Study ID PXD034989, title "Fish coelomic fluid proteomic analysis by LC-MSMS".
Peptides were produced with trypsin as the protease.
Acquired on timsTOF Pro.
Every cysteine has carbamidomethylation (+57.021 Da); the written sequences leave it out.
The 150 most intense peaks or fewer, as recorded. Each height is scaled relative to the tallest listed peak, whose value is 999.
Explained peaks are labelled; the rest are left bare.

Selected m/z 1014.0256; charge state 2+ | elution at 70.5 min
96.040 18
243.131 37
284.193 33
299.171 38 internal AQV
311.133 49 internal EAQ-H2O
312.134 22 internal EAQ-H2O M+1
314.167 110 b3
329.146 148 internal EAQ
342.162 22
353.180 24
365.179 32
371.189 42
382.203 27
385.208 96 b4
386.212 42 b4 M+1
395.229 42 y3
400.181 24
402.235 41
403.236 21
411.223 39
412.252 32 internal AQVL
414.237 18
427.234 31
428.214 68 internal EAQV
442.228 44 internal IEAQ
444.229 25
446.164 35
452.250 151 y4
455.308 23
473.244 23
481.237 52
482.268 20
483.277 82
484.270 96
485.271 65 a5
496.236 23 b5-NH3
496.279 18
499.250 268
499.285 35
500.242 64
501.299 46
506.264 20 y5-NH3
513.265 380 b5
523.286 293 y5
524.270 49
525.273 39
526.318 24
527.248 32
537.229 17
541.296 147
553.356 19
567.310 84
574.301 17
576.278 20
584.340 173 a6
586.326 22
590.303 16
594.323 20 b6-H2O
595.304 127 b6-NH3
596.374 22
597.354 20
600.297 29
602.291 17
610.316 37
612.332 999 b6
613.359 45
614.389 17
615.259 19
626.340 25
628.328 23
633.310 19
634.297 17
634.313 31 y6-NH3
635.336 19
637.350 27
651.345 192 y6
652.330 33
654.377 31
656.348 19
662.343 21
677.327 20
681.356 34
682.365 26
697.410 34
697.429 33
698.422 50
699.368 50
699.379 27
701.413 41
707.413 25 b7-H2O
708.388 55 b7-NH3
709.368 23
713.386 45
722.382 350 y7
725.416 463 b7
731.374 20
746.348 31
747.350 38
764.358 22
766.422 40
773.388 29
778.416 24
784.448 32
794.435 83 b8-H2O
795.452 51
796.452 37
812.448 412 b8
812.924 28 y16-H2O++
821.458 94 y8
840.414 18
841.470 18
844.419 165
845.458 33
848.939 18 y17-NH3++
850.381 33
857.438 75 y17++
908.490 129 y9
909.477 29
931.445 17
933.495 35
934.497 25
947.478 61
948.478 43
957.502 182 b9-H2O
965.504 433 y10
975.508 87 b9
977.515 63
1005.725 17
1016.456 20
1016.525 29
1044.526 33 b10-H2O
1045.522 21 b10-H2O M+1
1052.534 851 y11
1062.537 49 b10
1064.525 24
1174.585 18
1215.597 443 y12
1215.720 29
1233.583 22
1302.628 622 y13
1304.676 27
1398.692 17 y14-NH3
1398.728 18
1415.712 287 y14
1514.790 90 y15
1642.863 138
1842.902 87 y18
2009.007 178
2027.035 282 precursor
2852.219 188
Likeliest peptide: AIEAQVLSYSGSVAQAGTFK (99%)
Modifications: none
Chemical formula: C90H143N23O30
Monoisotopic mass: 2026.0371 Da
Precursor mass error: -0.2 ppm
Cleavages seen: 16 of 19
Observed mass: 2026.037 Da